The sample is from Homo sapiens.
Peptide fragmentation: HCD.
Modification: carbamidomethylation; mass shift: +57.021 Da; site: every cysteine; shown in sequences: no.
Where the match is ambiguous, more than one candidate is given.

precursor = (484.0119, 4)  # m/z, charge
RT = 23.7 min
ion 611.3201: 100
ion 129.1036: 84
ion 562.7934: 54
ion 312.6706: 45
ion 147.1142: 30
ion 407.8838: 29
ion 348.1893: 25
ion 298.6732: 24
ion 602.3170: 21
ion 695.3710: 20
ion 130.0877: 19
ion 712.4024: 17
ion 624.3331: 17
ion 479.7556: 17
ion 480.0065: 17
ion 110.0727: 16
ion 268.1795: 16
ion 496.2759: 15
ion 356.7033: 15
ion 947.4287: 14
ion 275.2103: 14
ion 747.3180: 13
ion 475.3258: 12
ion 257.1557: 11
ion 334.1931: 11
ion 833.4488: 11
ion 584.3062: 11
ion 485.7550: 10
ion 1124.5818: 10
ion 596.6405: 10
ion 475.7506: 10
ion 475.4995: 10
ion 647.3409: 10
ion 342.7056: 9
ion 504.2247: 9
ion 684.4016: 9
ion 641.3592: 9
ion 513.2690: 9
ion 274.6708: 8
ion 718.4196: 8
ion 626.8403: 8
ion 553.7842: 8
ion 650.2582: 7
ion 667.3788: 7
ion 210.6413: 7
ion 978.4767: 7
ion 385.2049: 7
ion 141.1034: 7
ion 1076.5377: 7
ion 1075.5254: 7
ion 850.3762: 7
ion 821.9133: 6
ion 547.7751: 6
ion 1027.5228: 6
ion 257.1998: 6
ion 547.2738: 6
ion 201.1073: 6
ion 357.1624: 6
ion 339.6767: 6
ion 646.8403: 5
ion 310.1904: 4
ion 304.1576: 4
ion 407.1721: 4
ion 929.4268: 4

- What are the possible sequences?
  KRPMQAPPGHDQDSLKK
Estimated confidence: firm

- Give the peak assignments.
  immonium H = 110.0727 | y1-H2O = 129.1036 | y1-NH3 = 130.0877 | y1 = 147.1142 | b4 2+ = 257.1557 | y2-H2O = 257.1998 | b2-NH3 = 268.1795 | y2 = 275.2103 | b5-NH3 2+ = 312.6706 | b6-NH3 2+ = 348.1893 | b6 2+ = 356.7033 | internal PMQ = 357.1624 | internal RPM = 385.2049 | internal PGHD = 407.1721 | y11 3+ = 407.8838 | y4 = 475.3258 | precursor-NH3 4+ = 479.7556 | precursor-NH3 4+ M+1 = 480.0065 | y8 2+ = 485.7550 | b4-NH3 = 496.2759 | internal PPGHD = 504.2247 | internal RPMQ = 513.2690 | y10-H2O 2+ = 553.7842 | y10 2+ = 562.7934 | y16 3+ = 602.3170 | y11 2+ = 611.3201 | b5-NH3 = 624.3331 | b5 = 641.3592 | y12 2+ = 646.8403 | internal PGHDQD = 650.2582 | a6 = 684.4016 | b6-NH3 = 695.3710 | b6 = 712.4024 | y6 = 718.4196 | y7 = 833.4488 | y9 = 1027.5228 | y10 = 1124.5818

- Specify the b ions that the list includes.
  b4, b5 and b6.

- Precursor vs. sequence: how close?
  Theoretical m/z = 484.0073, thus error = +9.6 ppm.

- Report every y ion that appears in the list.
  y1, y2, y4, y6, y7, y8, y9, y10, y11, y12 and y16.